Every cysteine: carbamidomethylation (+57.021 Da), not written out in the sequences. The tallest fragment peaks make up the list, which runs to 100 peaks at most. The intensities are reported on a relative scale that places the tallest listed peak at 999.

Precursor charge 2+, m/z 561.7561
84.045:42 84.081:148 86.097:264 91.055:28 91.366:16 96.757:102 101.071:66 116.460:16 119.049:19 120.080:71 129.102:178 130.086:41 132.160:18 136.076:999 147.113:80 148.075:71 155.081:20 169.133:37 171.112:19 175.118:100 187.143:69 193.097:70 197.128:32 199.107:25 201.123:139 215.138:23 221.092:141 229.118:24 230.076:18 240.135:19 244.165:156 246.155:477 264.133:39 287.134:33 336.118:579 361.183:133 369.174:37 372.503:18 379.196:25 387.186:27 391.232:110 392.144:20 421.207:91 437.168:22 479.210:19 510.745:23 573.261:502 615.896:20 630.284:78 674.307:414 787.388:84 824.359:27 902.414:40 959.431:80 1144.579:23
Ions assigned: y1 +R at 175.12, y2 +A at 246.16, y3 +D at 361.18, y5 +PD at 573.26, y5(2+) at 287.13, y6 +T at 674.31, y7 +I at 787.39, y8 +D at 902.41, y9 +G at 959.43, b2 +YG at 221.09, b3 +D at 336.12, a2 at 193.10, internal TP-CO at 171.11, internal IT-CO at 187.14, internal IT-H2O at 197.13, internal TP at 199.11, internal DI-CO at 201.12, internal IT at 215.14, internal DI at 229.12, internal GDIT at 387.19, immonium L/I at 86.10, immonium Y at 136.08
What it could be:
  YGDITPDDAR, 99%
Modified residues: none
Molecular formula: C47H71N13O19
Theoretical neutral mass: 1121.4989 Da
Precursor mass error: -1.1 ppm
Bond coverage: 8 of 9
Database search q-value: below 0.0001
Order not shown by the fragments: P6-D7

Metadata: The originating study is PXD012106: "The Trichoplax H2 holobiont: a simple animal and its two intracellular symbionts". This sample is of Trichoplax sp. H2 origin. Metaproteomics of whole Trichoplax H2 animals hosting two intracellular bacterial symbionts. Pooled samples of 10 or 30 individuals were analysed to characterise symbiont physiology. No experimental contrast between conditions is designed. Experimental condition: material: whole animals. The peptides result from digestion with trypsin. Peptides were fragmented with HCD and the spectra were recorded on Q Exactive.